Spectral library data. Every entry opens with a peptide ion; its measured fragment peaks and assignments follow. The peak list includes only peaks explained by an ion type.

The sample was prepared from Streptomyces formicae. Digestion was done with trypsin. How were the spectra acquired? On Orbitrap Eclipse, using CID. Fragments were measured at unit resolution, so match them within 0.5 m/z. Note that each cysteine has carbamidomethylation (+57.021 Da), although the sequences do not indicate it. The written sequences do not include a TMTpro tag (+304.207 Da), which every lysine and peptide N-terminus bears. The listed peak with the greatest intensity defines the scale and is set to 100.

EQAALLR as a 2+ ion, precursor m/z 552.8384
175.12;21.4 (y1) | 271.14;17.0 (y2-NH3) | 384.21;9.4 (y3-NH3) |
434.24;42.2 (b1) | 526.28;15.9 (y5-NH3) | 543.74;86.6 (prec-H2O++) |
562.40;8.9 (b2) | 633.37;17.4 (b3) | 671.42;48.0 (y6) |
704.49;63.7 (b4) | 800.47;7.0 (b5-NH3) | 817.51;100.0 (b5) |
818.40;8.3 (b5 13C) | 930.58;93.2 (b6) | 931.54;10.6 (b6 13C)
Confidence in the match: confident, 98%